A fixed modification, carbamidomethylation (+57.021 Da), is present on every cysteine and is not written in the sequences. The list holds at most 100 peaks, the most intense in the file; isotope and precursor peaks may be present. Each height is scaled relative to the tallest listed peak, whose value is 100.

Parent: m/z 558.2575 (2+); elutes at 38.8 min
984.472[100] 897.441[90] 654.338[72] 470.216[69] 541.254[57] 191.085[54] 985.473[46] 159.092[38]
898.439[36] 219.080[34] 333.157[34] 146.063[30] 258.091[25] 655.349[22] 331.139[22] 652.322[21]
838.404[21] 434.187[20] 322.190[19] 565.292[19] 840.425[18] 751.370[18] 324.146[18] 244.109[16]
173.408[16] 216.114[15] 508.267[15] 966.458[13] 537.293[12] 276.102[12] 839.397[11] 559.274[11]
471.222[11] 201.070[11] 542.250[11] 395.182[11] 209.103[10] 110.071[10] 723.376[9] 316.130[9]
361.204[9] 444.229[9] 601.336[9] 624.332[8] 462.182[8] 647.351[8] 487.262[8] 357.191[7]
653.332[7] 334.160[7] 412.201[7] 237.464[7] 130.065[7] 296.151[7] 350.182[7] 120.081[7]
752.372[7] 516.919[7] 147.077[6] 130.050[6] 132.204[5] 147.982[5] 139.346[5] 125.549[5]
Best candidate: MSGWLAHWQ
Estimated confidence: firm
Chemical formula: C52H70N14O12S
Calculated monoisotopic mass: 1114.5018 Da
Precursor error: -1.2 ppm
Intensity explained: 75%
Cleavages seen: 8 of 8
From protein: Citrate synthase (aarA, A0A0D8FWD8)
Residues: 384-392
Organism: Ferrimicrobium acidiphilum
Precursor neutral mass: 1114.500 Da
Order taken from the database: none
Explained peaks: imm H = 110.071 | y1-17 = 130.050 | y1 = 147.077 | imm W = 159.092 | a2 = 191.085 | b2-18 = 201.070 | internal-AH = 209.103 | internal-GW-28 = 216.114 | b2 = 219.080 | internal-GW = 244.109 | b3-18 = 258.091 | b3 = 276.102 | internal-HW-28 = 296.151 | y2-17 = 316.130 | internal-LAH = 322.190 | internal-HW = 324.146 | internal-SGW = 331.139 | y2 = 333.157 | y2 isotope = 334.160 | internal-GWL = 357.191 | internal-AHW = 395.182 | y6-17^2+ = 412.201 | a4 = 434.187 | internal-SGWL = 444.229 | b4 = 462.182 | y3 = 470.216 | y3 isotope = 471.222 | internal-WLAH = 508.267 | y4 = 541.254 | y5 = 654.338 | y6 = 840.425 | y7 = 897.441 | y7 isotope = 898.439 | y8-18 = 966.458 | y8 = 984.472 | y8 isotope = 985.473

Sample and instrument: Taxon: Ferrimicrobium acidiphilum DSM 19497. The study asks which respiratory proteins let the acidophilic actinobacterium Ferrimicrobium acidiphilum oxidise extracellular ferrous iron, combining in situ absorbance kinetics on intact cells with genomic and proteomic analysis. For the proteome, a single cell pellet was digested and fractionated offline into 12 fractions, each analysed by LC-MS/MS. The sample: strain: DSM 19497; material: cells. For digestion, trypsin was used. How were the spectra acquired? On Orbitrap Fusion, using HCD.